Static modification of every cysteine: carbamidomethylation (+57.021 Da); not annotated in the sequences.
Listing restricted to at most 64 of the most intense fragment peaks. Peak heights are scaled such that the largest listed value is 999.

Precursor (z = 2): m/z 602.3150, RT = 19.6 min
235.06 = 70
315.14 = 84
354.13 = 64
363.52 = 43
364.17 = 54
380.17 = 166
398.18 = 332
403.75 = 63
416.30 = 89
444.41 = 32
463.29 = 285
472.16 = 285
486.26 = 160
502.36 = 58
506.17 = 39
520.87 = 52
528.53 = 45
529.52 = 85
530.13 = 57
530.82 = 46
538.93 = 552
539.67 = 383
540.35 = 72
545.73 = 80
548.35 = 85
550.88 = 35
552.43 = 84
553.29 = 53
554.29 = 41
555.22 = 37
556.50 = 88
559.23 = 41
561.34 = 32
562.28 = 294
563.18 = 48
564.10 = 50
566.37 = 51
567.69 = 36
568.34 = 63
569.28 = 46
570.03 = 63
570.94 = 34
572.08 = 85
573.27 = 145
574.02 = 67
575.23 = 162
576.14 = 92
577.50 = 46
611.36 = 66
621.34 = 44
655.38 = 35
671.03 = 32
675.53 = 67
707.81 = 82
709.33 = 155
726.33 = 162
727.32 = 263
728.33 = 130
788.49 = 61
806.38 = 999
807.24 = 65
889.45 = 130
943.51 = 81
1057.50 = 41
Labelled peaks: 315.14: y3 +PAK; 709.33: y6 +HQE; 806.38: y7 +P; 403.75: y7 2+; 943.51: y8 +H; 472.16: y8 2+; 545.73: y9 2+ +F; 398.18: b3 +LFH; 889.45: b7; 1057.50: b9 +PA; 463.29: y8-H2O 2+; 380.17: b3-H2O; 807.24: y7 13C
Interpretation: LFHPHQEPAK (confident)
Modified residues: none | Chemical formula: C56H82N16O14 | Precursor mass error: -3.5 ppm | Share of listed intensity explained: 37% | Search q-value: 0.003 | Observed mass: 1202.615 Da

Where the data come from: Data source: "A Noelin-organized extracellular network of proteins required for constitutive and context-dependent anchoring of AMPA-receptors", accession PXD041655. The study covers Mus musculus and Rattus norvegicus. Recorded for this sample: method: Orbitrap Elite, nanoLC-MS/MS, CID top-10, positive; genotype: Noelin-1/2/3 triple knockout; treatment: affinity purification with anti-GluA1-4 antibody mix. The protein sample was treated with trypsin for digestion. The method of fragmentation was CID. Fragment tolerance: 0.5 m/z.